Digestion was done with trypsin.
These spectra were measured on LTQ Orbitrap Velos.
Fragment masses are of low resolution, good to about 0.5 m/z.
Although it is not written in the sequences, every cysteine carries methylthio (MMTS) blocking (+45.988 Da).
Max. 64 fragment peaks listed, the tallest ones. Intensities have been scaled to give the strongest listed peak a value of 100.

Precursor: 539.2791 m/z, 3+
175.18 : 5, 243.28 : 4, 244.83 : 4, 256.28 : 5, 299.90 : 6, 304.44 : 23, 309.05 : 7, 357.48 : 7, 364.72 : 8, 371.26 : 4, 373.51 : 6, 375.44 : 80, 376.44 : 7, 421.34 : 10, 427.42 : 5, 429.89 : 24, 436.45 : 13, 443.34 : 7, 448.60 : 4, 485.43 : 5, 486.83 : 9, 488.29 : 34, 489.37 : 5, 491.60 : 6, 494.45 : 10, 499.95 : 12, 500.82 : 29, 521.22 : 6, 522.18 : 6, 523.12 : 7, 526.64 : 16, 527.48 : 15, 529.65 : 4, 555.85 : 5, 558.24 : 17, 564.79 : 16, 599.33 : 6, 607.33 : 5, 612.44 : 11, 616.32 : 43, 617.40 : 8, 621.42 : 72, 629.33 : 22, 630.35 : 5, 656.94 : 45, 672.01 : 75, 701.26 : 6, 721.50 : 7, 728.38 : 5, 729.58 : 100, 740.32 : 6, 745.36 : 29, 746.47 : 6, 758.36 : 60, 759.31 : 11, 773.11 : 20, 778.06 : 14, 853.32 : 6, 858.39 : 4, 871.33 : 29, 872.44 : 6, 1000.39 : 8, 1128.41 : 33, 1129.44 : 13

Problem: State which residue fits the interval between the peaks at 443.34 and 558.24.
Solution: The step is 114.90; aspartate (D) has residue mass 115.03 and matches it.

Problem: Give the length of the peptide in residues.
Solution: Length: 14 residues.

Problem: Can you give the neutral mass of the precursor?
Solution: Evaluating 3 × (m/z − 1.00728) gives 1614.815 Da.

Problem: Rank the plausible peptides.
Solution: LTDLDAEIEQLAER
Confidence: firm, 99%
Other candidates: none close

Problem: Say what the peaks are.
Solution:
175.18: y1
488.29: y4
244.83: y4++
616.32: y5
745.36: y6
858.39: y7
429.89: y7++
494.45: y8++
701.26: y12++
443.34: b4
558.24: b5
629.33: b6
758.36: b7
871.33: b8
436.45: b8++
1000.39: b9
500.82: b9++
1128.41: b10
564.79: b10++
621.42: b11++
656.94: b12++
721.50: b13++
599.33: y5-NH3
728.38: y6-NH3
740.32: b7-H2O
555.85: b10-H2O++
612.44: b11-H2O++
489.37: y4 M+1
617.40: y5 M+1
630.35: b6 M+1
746.47: y6 M+1
759.31: b7 M+1
872.44: b8 M+1
1129.44: b10 M+1

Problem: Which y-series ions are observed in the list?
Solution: y1, y4, y5, y6, y7, y8 and y12.

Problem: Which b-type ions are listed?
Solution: b4, b5, b6, b7, b8, b9, b10, b11, b12 and b13.

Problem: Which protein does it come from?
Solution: Uncharacterized protein (BEMITA_LOCUS2894, A0A9P0A067), residues 267 to 280.